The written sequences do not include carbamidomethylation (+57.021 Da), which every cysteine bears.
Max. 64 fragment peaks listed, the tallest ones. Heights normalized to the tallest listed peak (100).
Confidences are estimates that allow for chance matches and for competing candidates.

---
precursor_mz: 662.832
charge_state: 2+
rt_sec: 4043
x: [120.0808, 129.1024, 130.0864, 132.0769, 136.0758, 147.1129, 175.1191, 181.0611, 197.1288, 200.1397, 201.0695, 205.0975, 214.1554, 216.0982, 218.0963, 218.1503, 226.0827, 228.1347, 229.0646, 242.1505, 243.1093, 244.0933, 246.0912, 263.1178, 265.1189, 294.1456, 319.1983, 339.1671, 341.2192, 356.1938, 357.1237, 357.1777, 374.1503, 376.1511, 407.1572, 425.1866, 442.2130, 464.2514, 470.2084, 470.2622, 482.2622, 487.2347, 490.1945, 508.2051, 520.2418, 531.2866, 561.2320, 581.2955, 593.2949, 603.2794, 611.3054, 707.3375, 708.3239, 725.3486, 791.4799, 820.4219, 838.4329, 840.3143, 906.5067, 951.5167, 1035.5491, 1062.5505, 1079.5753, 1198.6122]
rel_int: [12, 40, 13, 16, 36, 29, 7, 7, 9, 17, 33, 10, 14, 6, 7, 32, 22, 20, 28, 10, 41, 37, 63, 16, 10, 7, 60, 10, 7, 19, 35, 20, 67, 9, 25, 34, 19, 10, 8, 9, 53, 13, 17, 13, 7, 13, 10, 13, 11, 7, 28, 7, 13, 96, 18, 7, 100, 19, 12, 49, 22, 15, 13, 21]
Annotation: 147.1129 y1 +K; 218.1503 y2 +A; 319.1983 y3 +T; 482.2622 y4 +Y; 611.3054 y5 +E; 725.3486 y6 +N; 838.4329 y7 +I; 951.5167 y8 +L; 1079.5753 y9 +Q; 246.0912 b2 +MN; 374.1503 b3 +Q; 487.2347 b4 +L; 129.1024 y1-18; 130.0864 y1-17; 200.1397 y2-18; 464.2514 y4-18; 593.2949 y5-18; 707.3375 y6-18; 708.3239 y6-17; 820.4219 y7-18; 1062.5505 y9-17; 531.2866 y9-18^2; 229.0646 b2-17; 357.1237 b3-17; 470.2084 b4-17; 218.0963 a2; 214.1554 internal-QL-28; 216.0982 internal-NE-28; 226.0827 internal-NE-18; 228.1347 internal-IN; 242.1505 internal-QL; 243.1093 internal-NQ; 244.0933 internal-NE; 265.1189 internal-YT; 339.1671 internal-INE-18; 341.2192 internal-LIN; 356.1938 internal-NQL; 357.1777 internal-INE; 407.1572 internal-NEY; 470.2622 internal-LINE; 508.2051 internal-NEYT; 520.2418 internal-INEY; 136.0758 imm. Y
First choice: MNQLINEYTAK
Est. probability: 99%
Other contenders: nothing close
PTMs: none
Theoretical neutral mass: 1323.6493 Da
Explained intensity: 78%
Backbone bonds with an ion: 9 of 10
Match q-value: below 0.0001
Protein: Glutaconyl-CoA decarboxylase subunit alpha (gcdA, D5RC23)
Residues: 514-524
Measured neutral mass: 1323.649 Da
Order taken from the database: M1-N2

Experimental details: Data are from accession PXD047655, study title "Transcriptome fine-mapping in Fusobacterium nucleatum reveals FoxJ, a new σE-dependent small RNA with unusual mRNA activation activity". organism=Fusobacterium nucleatum subsp. nucleatum ATCC 23726. Protease used: trypsin. Precursors were fragmented using HCD; instrument: Orbitrap Fusion.